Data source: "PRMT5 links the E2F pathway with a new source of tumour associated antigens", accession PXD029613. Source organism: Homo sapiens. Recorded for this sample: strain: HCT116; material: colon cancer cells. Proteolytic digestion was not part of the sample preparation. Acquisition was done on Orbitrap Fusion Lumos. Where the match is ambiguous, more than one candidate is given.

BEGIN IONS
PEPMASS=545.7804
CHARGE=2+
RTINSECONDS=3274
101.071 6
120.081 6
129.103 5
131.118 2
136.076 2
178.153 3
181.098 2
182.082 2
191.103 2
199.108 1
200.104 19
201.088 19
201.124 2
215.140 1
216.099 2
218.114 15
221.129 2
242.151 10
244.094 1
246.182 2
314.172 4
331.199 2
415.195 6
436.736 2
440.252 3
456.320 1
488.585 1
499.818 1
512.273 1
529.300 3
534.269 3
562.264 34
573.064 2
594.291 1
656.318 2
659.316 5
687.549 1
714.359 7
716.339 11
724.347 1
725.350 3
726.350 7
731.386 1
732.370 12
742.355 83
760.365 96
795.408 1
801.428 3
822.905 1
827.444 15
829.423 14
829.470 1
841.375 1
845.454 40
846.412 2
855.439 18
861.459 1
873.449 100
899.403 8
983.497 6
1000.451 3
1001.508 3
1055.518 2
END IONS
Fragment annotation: 218.114 y2 | 331.199 y3 | 529.300 y5 | 415.195 b3 | 562.264 b4 | 659.316 b5 | 760.365 b6 | 873.449 b7 | 1001.508 b8 | 200.104 y2-H2O | 201.088 y2-NH3 | 314.172 y3-NH3 | 512.273 y5-NH3 | 742.355 b6-H2O | 855.439 b7-H2O | 983.497 b8-H2O | 534.269 a4 | 732.370 a6 | 845.454 a7 | 181.098 int. PT-H2O | 199.108 int. PT | 215.140 int. TL | 242.151 int. LQ | 440.252 int. PTLQ | 101.071 imm Q | 120.081 imm F
Proposed peptide: REEFPTLQA (confidence 0.99)
Formula: C48H75N13O16; Monoisotopic mass: 1089.5455 Da; Explained intensity: 81%; Cleavages seen: 6 of 8; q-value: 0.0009; Source protein: Protein PRRC2A (PRRC2A, P48634); Protein positions: 167-175; Species: Homo sapiens; Observed mass: 1089.546 Da; Residues whose order the peaks leave open: R1-E3